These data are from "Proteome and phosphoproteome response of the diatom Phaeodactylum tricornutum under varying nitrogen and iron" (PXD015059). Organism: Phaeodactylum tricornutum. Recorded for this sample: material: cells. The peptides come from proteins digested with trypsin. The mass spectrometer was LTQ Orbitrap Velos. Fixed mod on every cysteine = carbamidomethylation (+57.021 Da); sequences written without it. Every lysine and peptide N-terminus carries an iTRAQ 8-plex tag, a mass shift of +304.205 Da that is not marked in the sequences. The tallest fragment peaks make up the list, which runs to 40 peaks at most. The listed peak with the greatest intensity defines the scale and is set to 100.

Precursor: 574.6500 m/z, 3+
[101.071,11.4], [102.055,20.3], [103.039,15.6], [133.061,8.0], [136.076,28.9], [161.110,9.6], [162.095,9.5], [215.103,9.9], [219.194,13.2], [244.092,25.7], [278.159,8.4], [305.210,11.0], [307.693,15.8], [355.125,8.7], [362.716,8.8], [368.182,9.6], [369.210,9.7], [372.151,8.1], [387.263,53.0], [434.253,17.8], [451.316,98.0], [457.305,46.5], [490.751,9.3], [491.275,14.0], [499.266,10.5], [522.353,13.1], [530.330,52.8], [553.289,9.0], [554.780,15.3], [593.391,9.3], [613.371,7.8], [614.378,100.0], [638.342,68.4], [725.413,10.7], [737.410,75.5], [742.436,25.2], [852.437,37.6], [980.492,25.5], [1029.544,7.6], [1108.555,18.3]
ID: EGFVDQQYK [secure]
Modified residues: only the fixed ones
Formula: C64[13C]14H120N18[15N]2O23
Intensity explained: 65%
Backbone bonds with an ion: 8 of 8
Protein match: Uncharacterized protein (PTTT1_LOCUS22585, A0A8J9S901)
Protein positions: 261-269
Neutral mass: 1720.928 Da
Residues whose order the peaks leave open: none
Explained peaks:
Imm-Q 101.071
Imm-E 102.055
Imm-Y 136.076
internal VD 215.103
internal DQ 244.092
tag ion 305.210
y(2)^2 307.693
internal DQQ 372.151
b(1) 434.253
y(1) 451.316
b(2) 491.275
y(2) 614.378
b(3) 638.342
y(3)-NH3 725.413
b(4) 737.410
y(3) 742.436
b(5) 852.437
b(6) 980.492
b(7) 1108.555